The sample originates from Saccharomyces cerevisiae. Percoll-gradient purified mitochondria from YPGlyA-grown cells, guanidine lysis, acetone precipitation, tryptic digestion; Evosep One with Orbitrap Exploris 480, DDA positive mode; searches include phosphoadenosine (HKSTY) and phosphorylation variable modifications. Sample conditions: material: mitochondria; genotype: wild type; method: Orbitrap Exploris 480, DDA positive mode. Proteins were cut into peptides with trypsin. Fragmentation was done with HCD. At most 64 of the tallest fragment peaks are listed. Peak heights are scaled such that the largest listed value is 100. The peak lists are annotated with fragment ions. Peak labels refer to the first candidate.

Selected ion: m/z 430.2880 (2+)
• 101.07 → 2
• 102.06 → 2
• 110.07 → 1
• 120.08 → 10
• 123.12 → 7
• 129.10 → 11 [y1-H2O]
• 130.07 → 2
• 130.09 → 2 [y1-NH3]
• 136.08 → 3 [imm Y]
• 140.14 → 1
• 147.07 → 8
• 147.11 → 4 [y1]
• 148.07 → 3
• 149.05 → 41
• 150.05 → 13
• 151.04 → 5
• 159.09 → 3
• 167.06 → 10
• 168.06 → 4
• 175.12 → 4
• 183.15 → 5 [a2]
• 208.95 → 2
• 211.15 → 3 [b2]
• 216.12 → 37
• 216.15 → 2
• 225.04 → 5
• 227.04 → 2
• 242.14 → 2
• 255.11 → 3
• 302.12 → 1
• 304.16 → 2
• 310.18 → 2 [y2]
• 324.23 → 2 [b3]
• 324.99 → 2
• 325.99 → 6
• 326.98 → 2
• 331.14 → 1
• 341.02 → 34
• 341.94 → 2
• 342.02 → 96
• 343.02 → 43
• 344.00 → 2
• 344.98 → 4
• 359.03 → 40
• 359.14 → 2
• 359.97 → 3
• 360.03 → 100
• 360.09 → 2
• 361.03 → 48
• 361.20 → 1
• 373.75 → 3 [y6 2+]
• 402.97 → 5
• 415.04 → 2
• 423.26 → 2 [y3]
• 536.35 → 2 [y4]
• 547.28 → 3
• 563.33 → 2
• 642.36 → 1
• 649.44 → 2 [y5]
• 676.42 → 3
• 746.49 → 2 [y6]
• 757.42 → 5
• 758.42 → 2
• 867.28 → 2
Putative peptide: LPLIIYK [0.90]
Formula: C44H74N8O9; Precursor mass error: +4.1 ppm; From protein: GTPase-activating protein GYP8 (GYP8, P43570); Location: 285-291; Taxon: Saccharomyces cerevisiae; Stretches of unproven order: none